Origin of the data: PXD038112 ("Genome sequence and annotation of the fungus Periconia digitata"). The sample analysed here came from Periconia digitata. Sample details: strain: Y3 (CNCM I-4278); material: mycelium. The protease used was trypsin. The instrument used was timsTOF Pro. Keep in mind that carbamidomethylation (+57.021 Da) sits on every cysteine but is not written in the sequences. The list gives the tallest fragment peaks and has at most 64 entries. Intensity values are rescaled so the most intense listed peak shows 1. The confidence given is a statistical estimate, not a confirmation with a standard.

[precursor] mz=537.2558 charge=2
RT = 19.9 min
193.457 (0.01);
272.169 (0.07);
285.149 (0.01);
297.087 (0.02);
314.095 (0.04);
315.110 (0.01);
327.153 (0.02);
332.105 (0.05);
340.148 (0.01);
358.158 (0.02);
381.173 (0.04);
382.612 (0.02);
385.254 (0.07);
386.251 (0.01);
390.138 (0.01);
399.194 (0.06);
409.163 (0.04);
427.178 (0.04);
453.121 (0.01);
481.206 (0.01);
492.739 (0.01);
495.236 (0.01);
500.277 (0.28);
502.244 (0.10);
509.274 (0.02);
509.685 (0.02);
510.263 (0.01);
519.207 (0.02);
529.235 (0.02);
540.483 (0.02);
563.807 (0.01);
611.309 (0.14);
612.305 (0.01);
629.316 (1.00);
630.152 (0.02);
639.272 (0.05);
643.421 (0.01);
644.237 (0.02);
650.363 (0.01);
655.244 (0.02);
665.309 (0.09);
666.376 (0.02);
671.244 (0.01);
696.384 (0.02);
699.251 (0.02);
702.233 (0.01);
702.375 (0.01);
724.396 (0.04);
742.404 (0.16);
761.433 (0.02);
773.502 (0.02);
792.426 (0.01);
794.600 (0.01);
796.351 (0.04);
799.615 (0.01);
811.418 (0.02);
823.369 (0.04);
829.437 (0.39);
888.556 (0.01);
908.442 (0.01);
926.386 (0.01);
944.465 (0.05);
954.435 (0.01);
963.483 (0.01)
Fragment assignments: 272.169: y2+; 314.095: b3-H2O+; 332.105: b3+; 340.148: int. IED-H2O; 358.158: int. IED; 385.254: y3+; 427.178: b4-H2O+; 500.277: y4+; 611.309: y5-H2O+; 612.305: y5-NH3+; 629.316: y5+; 671.244: b6-H2O+; 724.396: y6-H2O+; 742.404: y6+; 811.418: y7-H2O+; 829.437: y7+; 944.465: y8+
First choice: EDSIEDIPR, confident, 99%
PTMs: none
Monoisotopic mass: 1072.5037 Da
Matched intensity: 69%
Cleavages seen: 7 of 8
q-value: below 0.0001
Source protein: Mitochondrial glycine transporter (PDIGIT_LOCUS828, A0A9W4XGL9)
Residues: 520-528
Observed mass: 1072.497 Da
Stretches of unproven order: P8-R9